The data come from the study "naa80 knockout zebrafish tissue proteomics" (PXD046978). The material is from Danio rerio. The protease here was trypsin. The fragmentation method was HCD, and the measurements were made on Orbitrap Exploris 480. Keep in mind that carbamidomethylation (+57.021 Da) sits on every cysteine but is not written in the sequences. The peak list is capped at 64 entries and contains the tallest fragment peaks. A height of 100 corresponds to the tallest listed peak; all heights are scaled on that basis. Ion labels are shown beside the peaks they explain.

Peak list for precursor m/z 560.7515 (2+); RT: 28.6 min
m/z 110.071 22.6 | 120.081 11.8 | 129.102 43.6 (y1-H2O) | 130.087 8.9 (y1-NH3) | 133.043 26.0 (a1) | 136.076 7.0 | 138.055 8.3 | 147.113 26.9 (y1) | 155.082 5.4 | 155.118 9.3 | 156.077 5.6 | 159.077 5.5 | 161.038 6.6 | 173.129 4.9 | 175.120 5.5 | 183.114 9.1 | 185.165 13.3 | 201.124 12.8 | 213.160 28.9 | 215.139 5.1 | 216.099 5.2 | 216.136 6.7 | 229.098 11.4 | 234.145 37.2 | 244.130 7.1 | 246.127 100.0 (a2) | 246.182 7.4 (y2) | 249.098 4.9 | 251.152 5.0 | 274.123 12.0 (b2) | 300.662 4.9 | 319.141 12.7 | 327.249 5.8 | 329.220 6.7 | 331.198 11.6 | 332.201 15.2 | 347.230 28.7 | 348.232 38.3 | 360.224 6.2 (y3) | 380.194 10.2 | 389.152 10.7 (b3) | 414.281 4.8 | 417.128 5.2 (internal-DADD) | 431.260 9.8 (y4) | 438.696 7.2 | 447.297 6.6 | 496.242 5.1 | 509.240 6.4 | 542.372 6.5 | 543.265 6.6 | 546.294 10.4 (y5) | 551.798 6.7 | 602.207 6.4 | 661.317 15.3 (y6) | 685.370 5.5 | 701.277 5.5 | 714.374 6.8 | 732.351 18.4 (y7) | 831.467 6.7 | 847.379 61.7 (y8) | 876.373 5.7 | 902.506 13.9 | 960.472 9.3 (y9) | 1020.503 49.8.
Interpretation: CLDADDANVK (firm)
Formula: C44H73N13O19S | Mass error: +1.6 ppm | Intensity explained: 42% | Bond coverage: 9 of 9 | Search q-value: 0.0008 | Protein match: Anion exchange protein (slc4a1a, Q7ZZJ7) | Species: Danio rerio | Neutral mass: 1119.488 Da